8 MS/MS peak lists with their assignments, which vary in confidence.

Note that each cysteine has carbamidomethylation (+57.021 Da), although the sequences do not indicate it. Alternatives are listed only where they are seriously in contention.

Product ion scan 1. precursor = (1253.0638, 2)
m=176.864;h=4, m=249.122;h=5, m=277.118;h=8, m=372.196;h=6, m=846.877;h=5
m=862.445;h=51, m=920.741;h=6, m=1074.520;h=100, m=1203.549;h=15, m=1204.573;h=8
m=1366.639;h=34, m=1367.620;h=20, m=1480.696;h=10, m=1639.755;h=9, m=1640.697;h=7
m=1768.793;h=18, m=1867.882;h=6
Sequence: EFLSCVECLYEPDGEWTTLR via the M+1 peak, probable
Chemical formula: C110H162N26O37S2
Labelled peaks:
m=176.864;h=4 (n/a), m=249.122;h=5 (a2), m=277.118;h=8 (b2), m=372.196;h=6 (b3-H2O), m=846.877;h=5 (n/a)
m=862.445;h=51 (y7), m=920.741;h=6 (n/a), m=1074.520;h=100 (y9), m=1203.549;h=15 (y10), m=1204.573;h=8 (n/a)
m=1366.639;h=34 (y11), m=1367.620;h=20 (n/a), m=1480.696;h=10 (n/a), m=1639.755;h=9 (y13), m=1640.697;h=7 (n/a)
m=1768.793;h=18 (y14), m=1867.882;h=6 (y15)

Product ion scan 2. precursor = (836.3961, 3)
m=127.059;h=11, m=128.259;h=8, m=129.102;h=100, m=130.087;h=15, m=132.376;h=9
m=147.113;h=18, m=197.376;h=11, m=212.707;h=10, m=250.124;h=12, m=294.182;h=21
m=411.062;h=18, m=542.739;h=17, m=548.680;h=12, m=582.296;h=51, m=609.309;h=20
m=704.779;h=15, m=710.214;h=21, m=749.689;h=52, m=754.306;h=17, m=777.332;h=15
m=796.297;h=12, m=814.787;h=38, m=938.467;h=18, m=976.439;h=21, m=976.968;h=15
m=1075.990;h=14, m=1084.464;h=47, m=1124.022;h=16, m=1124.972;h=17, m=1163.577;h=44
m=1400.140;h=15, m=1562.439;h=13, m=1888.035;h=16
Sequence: MKPPTPDMDKSDPQESIMSLMK via the M+1 peak, probable
Chemical formula: C105H176N26O36S4
Labelled peaks:
m=127.059;h=11 (n/a), m=128.259;h=8 (n/a), m=129.102;h=100 (y1-H2O), m=130.087;h=15 (y1-NH3), m=132.376;h=9 (n/a)
m=147.113;h=18 (y1), m=197.376;h=11 (n/a), m=212.707;h=10 (n/a), m=250.124;h=12 (n/a), m=294.182;h=21 (n/a)
m=411.062;h=18 (n/a), m=542.739;h=17 (n/a), m=548.680;h=12 (n/a), m=582.296;h=51 (y10^2), m=609.309;h=20 (y5)
m=704.779;h=15 (n/a), m=710.214;h=21 (n/a), m=749.689;h=52 (n/a), m=754.306;h=17 (n/a), m=777.332;h=15 (n/a)
m=796.297;h=12 (n/a), m=814.787;h=38 (n/a), m=938.467;h=18 (y8), m=976.439;h=21 (y17^2), m=976.968;h=15 (n/a)
m=1075.990;h=14 (n/a), m=1084.464;h=47 (n/a), m=1124.022;h=16 (y20^2), m=1124.972;h=17 (n/a), m=1163.577;h=44 (y10)
m=1400.140;h=15 (n/a), m=1562.439;h=13 (n/a), m=1888.035;h=16 (n/a)

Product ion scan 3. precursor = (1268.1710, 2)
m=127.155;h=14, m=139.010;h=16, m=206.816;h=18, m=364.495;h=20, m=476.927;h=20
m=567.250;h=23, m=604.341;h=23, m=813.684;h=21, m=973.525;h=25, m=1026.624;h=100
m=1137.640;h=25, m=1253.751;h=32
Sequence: SFANFIDTN(deam)GTIVQPLVINEITK, uncertain
Labelled peaks:
m=127.155;h=14 (n/a), m=139.010;h=16 (n/a), m=206.816;h=18 (n/a), m=364.495;h=20 (n/a), m=476.927;h=20 (n/a)
m=567.250;h=23 (b5), m=604.341;h=23 (y5), m=813.684;h=21 (n/a), m=973.525;h=25 (n/a), m=1026.624;h=100 (y9)
m=1137.640;h=25 (y10-NH3), m=1253.751;h=32 (y11)

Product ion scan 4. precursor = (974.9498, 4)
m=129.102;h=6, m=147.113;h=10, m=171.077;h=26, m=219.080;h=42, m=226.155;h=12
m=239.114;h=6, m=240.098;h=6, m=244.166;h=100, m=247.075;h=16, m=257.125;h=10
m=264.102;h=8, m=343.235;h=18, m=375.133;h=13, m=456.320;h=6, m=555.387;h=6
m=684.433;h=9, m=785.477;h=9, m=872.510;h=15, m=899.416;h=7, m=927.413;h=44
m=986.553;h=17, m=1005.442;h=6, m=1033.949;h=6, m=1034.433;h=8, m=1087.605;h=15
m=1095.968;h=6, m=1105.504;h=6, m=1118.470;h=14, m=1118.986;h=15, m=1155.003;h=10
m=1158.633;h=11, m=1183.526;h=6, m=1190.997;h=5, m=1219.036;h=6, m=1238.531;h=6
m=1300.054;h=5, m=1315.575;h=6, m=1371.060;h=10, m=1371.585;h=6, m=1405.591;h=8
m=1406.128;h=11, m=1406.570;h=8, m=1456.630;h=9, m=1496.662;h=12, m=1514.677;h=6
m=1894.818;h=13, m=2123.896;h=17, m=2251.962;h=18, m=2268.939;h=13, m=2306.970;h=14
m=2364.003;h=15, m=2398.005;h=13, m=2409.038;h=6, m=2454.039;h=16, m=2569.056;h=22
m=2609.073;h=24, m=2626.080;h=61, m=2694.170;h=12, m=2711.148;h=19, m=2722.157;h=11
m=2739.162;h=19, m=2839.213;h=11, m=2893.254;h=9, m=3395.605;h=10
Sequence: DMQQGGGPRPPPYDDNYAGHDQGN(deam)GLATNSTEVLVPK, favoured or DMQQGGGPRPPPYDDN(deam)YAGHDQGNGLATNSTEVLVPK, outside chance
Same sequence; the site is what is uncertain.
Labelled peaks under the best match:
m=129.102;h=6 (y1-H2O), m=147.113;h=10 (y1), m=171.077;h=26 (n/a), m=219.080;h=42 (a2), m=226.155;h=12 (y2-H2O)
m=239.114;h=6 (n/a), m=240.098;h=6 (n/a), m=244.166;h=100 (y2), m=247.075;h=16 (b2), m=257.125;h=10 (int. QQ)
m=264.102;h=8 (n/a), m=343.235;h=18 (y3), m=375.133;h=13 (b3), m=456.320;h=6 (y4), m=555.387;h=6 (y5)
m=684.433;h=9 (y6), m=785.477;h=9 (y7), m=872.510;h=15 (y8), m=899.416;h=7 (a9), m=927.413;h=44 (b9)
m=986.553;h=17 (y9), m=1005.442;h=6 (n/a), m=1033.949;h=6 (n/a), m=1034.433;h=8 (n/a), m=1087.605;h=15 (y10)
m=1095.968;h=6 (n/a), m=1105.504;h=6 (n/a), m=1118.470;h=14 (n/a), m=1118.986;h=15 (n/a), m=1155.003;h=10 (n/a)
m=1158.633;h=11 (y11), m=1183.526;h=6 (n/a), m=1190.997;h=5 (n/a), m=1219.036;h=6 (n/a), m=1238.531;h=6 (n/a)
m=1300.054;h=5 (n/a), m=1315.575;h=6 (n/a), m=1371.060;h=10 (n/a), m=1371.585;h=6 (n/a), m=1405.591;h=8 (b27^2)
m=1406.128;h=11 (n/a), m=1406.570;h=8 (n/a), m=1456.630;h=9 (n/a), m=1496.662;h=12 (b14), m=1514.677;h=6 (n/a)
m=1894.818;h=13 (n/a), m=2123.896;h=17 (n/a), m=2251.962;h=18 (n/a), m=2268.939;h=13 (b21), m=2306.970;h=14 (n/a)
m=2364.003;h=15 (n/a), m=2398.005;h=13 (n/a), m=2409.038;h=6 (n/a), m=2454.039;h=16 (b23), m=2569.056;h=22 (b24)
m=2609.073;h=24 (n/a), m=2626.080;h=61 (b25), m=2694.170;h=12 (n/a), m=2711.148;h=19 (a26), m=2722.157;h=11 (n/a)
m=2739.162;h=19 (b26), m=2839.213;h=11 (n/a), m=2893.254;h=9 (b28-H2O), m=3395.605;h=10 (n/a)

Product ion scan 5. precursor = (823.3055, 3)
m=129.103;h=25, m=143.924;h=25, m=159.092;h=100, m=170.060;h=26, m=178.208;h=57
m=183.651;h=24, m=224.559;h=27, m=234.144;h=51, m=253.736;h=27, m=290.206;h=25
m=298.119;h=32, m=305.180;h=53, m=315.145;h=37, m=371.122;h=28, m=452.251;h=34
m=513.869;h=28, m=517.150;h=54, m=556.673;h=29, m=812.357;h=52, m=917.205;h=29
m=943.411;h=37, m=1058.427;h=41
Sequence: WQDEDESGDEM(ox)ADMNDMFASK via the M+1 peak, probable
Chemical formula: C99H143N25O43S3
Labelled peaks:
m=129.103;h=25 (y1-H2O), m=143.924;h=25 (n/a), m=159.092;h=100 (imm(W)), m=170.060;h=26 (n/a), m=178.208;h=57 (n/a)
m=183.651;h=24 (n/a), m=224.559;h=27 (n/a), m=234.144;h=51 (y2), m=253.736;h=27 (n/a), m=290.206;h=25 (n/a)
m=298.119;h=32 (b2-NH3), m=305.180;h=53 (y3), m=315.145;h=37 (b2), m=371.122;h=28 (n/a), m=452.251;h=34 (y4)
m=513.869;h=28 (n/a), m=517.150;h=54 (n/a), m=556.673;h=29 (n/a), m=812.357;h=52 (y7), m=917.205;h=29 (n/a)
m=943.411;h=37 (y8), m=1058.427;h=41 (y9)

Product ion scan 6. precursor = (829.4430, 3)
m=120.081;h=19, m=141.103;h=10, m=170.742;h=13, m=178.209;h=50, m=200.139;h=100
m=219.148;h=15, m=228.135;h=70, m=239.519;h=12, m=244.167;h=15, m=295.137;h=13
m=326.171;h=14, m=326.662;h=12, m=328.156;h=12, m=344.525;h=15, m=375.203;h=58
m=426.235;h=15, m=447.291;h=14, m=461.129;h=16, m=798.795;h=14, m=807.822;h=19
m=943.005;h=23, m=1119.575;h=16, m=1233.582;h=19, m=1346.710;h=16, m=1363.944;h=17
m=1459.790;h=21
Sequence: NIFVQPNTILINSN(deam)KGEEVDLK, uncertain or NIFVQPNTILIN(deam)SNKGEEVDLK, outside chance
Same sequence; the site is what is uncertain.
Labelled peaks under the best match:
m=120.081;h=19 (imm(F)), m=141.103;h=10 (n/a), m=170.742;h=13 (n/a), m=178.209;h=50 (n/a), m=200.139;h=100 (a2)
m=219.148;h=15 (n/a), m=228.135;h=70 (b2), m=239.519;h=12 (n/a), m=244.167;h=15 (n/a), m=295.137;h=13 (n/a)
m=326.171;h=14 (n/a), m=326.662;h=12 (n/a), m=328.156;h=12 (n/a), m=344.525;h=15 (n/a), m=375.203;h=58 (b3)
m=426.235;h=15 (int. PNTI), m=447.291;h=14 (n/a), m=461.129;h=16 (n/a), m=798.795;h=14 (n/a), m=807.822;h=19 (n/a)
m=943.005;h=23 (y17^2), m=1119.575;h=16 (y10), m=1233.582;h=19 (y11), m=1346.710;h=16 (n/a), m=1363.944;h=17 (n/a)
m=1459.790;h=21 (y13)

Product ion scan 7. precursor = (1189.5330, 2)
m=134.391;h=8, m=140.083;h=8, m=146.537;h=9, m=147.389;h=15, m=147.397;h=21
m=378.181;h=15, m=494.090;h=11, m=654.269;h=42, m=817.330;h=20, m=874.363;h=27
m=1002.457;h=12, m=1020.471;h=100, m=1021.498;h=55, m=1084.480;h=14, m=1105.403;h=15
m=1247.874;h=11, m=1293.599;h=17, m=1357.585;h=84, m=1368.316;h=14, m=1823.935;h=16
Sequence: CLNHEYGPISGEPPFTEACAK via the M+1 peak, probable
Chemical formula: C103H153N27O34S2
Labelled peaks:
m=134.391;h=8 (n/a), m=140.083;h=8 (n/a), m=146.537;h=9 (n/a), m=147.389;h=15 (n/a), m=147.397;h=21 (n/a)
m=378.181;h=15 (y3), m=494.090;h=11 (n/a), m=654.269;h=42 (b5), m=817.330;h=20 (b6), m=874.363;h=27 (b7)
m=1002.457;h=12 (y9-H2O), m=1020.471;h=100 (y9), m=1021.498;h=55 (n/a), m=1084.480;h=14 (b9), m=1105.403;h=15 (n/a)
m=1247.874;h=11 (n/a), m=1293.599;h=17 (y12), m=1357.585;h=84 (b12), m=1368.316;h=14 (n/a), m=1823.935;h=16 (n/a)

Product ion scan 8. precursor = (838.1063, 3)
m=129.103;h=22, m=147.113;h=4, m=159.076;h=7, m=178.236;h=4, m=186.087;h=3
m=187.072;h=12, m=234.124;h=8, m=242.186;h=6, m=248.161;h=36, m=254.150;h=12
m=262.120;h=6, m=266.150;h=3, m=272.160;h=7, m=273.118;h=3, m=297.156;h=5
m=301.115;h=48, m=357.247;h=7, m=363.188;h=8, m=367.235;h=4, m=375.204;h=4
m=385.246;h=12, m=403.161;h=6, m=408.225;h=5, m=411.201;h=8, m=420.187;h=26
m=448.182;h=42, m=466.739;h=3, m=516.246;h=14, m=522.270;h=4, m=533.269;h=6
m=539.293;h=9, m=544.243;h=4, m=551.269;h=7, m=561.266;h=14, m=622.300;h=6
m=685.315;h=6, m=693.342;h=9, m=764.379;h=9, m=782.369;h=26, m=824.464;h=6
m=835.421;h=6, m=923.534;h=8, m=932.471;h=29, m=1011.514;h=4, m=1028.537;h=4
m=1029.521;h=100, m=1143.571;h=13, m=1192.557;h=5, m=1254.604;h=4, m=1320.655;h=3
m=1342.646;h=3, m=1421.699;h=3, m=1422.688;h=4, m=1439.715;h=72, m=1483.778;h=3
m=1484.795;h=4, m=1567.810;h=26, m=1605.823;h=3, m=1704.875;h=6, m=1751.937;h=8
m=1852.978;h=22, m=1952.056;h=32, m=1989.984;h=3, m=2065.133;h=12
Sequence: DANFIVTAIKPAQNPPAAAASTN(deam)TK, secure
Chemical formula: C110H178N30O37
Labelled peaks:
m=129.103;h=22 (y1-H2O), m=147.113;h=4 (y1), m=159.076;h=7 (a2), m=178.236;h=4 (n/a), m=186.087;h=3 (int. AN)
m=187.072;h=12 (b2), m=234.124;h=8 (int. NF-CO), m=242.186;h=6 (int. IK), m=248.161;h=36 (y2), m=254.150;h=12 (int. VTA-H2O)
m=262.120;h=6 (int. NF), m=266.150;h=3 (int. PPA), m=272.160;h=7 (int. VTA), m=273.118;h=3 (a3), m=297.156;h=5 (int. PAQ)
m=301.115;h=48 (b3), m=357.247;h=7 (n/a), m=363.188;h=8 (y3), m=367.235;h=4 (n/a), m=375.204;h=4 (int. NFI)
m=385.246;h=12 (int. IVTA), m=403.161;h=6 (n/a), m=408.225;h=5 (int. PPAAA), m=411.201;h=8 (int. PAQN), m=420.187;h=26 (a4)
m=448.182;h=42 (b4), m=466.739;h=3 (y10^2), m=516.246;h=14 (n/a), m=522.270;h=4 (n/a), m=533.269;h=6 (a5)
m=539.293;h=9 (n/a), m=544.243;h=4 (b5-NH3), m=551.269;h=7 (y5), m=561.266;h=14 (b5), m=622.300;h=6 (y6)
m=685.315;h=6 (n/a), m=693.342;h=9 (y7), m=764.379;h=9 (y8), m=782.369;h=26 (n/a), m=824.464;h=6 (n/a)
m=835.421;h=6 (y9), m=923.534;h=8 (n/a), m=932.471;h=29 (y10), m=1011.514;h=4 (y11-H2O), m=1028.537;h=4 (n/a)
m=1029.521;h=100 (y11), m=1143.571;h=13 (y12), m=1192.557;h=5 (n/a), m=1254.604;h=4 (y13-NH3), m=1320.655;h=3 (n/a)
m=1342.646;h=3 (y14), m=1421.699;h=3 (y15-H2O), m=1422.688;h=4 (y15-NH3), m=1439.715;h=72 (y15), m=1483.778;h=3 (b14)
m=1484.795;h=4 (n/a), m=1567.810;h=26 (y16), m=1605.823;h=3 (n/a), m=1704.875;h=6 (n/a), m=1751.937;h=8 (y18)
m=1852.978;h=22 (y19), m=1952.056;h=32 (y20), m=1989.984;h=3 (n/a), m=2065.133;h=12 (y21)

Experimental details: The study's record names Spodoptera frugiperda and Trichoplusia ni. The peptides result from digestion with trypsin. Fragments with a clear isotope pattern were recalculated as singly charged ions.